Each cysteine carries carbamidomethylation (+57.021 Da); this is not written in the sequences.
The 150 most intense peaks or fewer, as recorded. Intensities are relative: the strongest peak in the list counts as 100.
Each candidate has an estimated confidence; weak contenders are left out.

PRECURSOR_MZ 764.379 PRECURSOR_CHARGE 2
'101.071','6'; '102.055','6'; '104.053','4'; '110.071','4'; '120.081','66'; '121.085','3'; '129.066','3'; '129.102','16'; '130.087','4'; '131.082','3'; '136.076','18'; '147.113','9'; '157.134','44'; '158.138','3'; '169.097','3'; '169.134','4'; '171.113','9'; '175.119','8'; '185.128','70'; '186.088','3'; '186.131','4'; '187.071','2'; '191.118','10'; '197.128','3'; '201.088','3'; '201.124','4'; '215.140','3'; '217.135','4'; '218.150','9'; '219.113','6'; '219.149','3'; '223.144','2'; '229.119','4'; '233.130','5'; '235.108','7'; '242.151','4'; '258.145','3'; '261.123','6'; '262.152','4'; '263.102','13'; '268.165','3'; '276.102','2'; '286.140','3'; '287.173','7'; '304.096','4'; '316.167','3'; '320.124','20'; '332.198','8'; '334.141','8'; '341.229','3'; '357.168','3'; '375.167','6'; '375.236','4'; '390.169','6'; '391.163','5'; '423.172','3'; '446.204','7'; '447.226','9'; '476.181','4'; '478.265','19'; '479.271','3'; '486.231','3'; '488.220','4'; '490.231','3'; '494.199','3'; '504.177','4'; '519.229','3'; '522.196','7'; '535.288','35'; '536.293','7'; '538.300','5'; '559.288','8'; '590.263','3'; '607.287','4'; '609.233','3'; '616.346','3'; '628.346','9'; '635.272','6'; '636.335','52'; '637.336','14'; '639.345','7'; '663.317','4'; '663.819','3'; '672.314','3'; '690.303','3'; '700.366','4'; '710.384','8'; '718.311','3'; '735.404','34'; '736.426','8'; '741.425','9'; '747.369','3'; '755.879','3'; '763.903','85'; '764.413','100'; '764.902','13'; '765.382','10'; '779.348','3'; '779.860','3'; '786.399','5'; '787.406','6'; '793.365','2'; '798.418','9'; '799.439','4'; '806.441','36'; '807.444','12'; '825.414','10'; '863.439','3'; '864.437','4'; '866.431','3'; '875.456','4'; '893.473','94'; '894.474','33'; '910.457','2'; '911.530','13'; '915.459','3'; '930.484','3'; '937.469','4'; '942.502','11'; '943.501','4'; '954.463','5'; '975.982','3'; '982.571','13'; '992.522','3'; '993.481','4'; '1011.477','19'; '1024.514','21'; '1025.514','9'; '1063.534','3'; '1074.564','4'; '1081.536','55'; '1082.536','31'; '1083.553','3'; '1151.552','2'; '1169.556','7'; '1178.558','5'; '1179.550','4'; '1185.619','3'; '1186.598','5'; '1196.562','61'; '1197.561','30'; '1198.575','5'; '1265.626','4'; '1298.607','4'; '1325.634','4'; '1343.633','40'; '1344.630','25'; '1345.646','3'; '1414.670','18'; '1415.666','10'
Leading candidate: IAFDGMSAVTGPYAK (very strong, 99%)
Modified residues: none
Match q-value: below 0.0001
Fragment assignments:
- y1, 147.11
- y2, 218.15
- y4, 478.27
- y5, 535.29
- y6, 636.34
- y7, 735.40
- y8, 806.44
- y9, 893.47
- y10, 1024.51
- y11, 1081.54
- y12, 1196.56
- y13, 1343.63
- y13^2+, 672.31
- y14, 1414.67
- b2, 185.13
- b3, 332.20
- b4, 447.23
- y1-H2O, 129.10
- y1-NH3, 130.09
- y2-NH3, 201.12
- y9-H2O, 875.46
- y11-H2O, 1063.53
- y12-H2O, 1178.56
- y13-H2O^2+, 663.32
- b5-H2O, 486.23
- a2, 157.13
- int. AV, 171.11
- int. AF-CO, 191.12
- int. AF, 219.11
- int. PY-CO, 233.13
- int. YA, 235.11
- int. SAV, 258.15
- int. PY, 261.12
- int. FD, 263.10
- int. GMS, 276.10
- int. DGM, 304.10
- int. FDG, 320.12
- int. AFD, 334.14
- int. AFDG, 391.16
- Imm-M, 104.05
- Imm-F, 120.08
- Imm-Y, 136.08
- Imm-F 13C, 121.09
- a2 13C, 158.14
- b2 13C, 186.13
- y4 13C, 479.27
- y5 13C, 536.29
- y6 13C, 637.34
- y13-H2O^2+ 13C, 663.82
- y8 13C, 807.44
- y9 13C, 894.47
- y10 13C, 1025.51
- y11 13C, 1082.54
- y12 13C, 1197.56
- y12 13C2, 1198.58
- y13 13C, 1344.63
- y14 13C, 1415.67
Another precursor seems to contribute: EDGGYITPYESAGEDATYISR [z=3] - y1 175.12, y2 262.15, y3 375.24, y4 538.30, b6 635.27, y5 639.35, y6 710.38, y7 825.41, y9 1011.48

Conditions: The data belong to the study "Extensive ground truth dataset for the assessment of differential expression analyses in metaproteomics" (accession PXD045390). Digestion of the proteins employed trypsin. Mass spectrometer: Orbitrap Exploris 480. Fragmentation method: HCD.